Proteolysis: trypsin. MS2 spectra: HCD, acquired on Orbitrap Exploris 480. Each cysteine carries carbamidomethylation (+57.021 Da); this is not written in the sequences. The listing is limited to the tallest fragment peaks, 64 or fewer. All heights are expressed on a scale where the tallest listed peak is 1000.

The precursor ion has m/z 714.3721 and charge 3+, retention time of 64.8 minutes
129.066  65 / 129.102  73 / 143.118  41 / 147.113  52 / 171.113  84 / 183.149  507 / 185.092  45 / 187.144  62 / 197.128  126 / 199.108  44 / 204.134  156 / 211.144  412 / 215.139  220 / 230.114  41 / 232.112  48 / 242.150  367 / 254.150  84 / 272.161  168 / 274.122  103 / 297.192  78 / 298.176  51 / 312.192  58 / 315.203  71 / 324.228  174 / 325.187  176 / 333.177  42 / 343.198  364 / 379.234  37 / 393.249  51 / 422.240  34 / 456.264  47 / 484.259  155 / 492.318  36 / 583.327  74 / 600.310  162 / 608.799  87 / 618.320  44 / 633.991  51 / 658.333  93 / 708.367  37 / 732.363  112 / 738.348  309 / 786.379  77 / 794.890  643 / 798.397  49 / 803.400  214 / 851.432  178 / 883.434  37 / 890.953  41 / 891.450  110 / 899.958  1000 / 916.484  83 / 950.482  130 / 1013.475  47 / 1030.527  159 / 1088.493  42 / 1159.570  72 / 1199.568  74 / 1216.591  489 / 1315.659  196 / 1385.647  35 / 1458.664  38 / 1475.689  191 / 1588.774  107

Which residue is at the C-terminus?
That is lysine (K).

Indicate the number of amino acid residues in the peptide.
Residues: 20.

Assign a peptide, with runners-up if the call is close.
AGLTPILCVGENLANREEGK
Conf.: near certain

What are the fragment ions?
- b2, 129.066
- y1-H2O, 129.102
- internal GL-CO, 143.118
- y1, 147.113
- internal GL, 171.113
- internal PI-CO, 183.149
- internal LT-CO, 187.144
- internal LT-H2O, 197.128
- internal TP, 199.108
- y2, 204.134
- internal PI, 211.144
- internal LT, 215.139
- b3, 242.150
- internal GLT-H2O, 254.150
- internal GLT, 272.161
- internal LC, 274.122
- internal LTP, 312.192
- a4, 315.203
- internal PIL, 324.228
- b4-H2O, 325.187
- y3, 333.177
- b4, 343.198
- b5-H2O, 422.240
- internal PILC, 484.259
- internal PILCV, 583.327
- y5-H2O, 600.310
- y11^2+, 608.799
- y5, 618.320
- y17^3+, 633.991
- y12^2+, 658.333
- precursor-H2O^3+, 708.367
- y6, 732.363
- y13^2+, 738.348
- y7-NH3, 786.379
- y14^2+, 794.890
- y7, 803.400
- y15^2+, 851.432
- y16-H2O^2+, 890.953
- y16-NH3^2+, 891.450
- y16^2+, 899.958
- y8, 916.484
- y17^2+, 950.482
- y9, 1030.527
- y10, 1159.570
- y11-NH3, 1199.568
- y11, 1216.591
- y12, 1315.659
- y13-NH3, 1458.664
- y13, 1475.689
- y14, 1588.774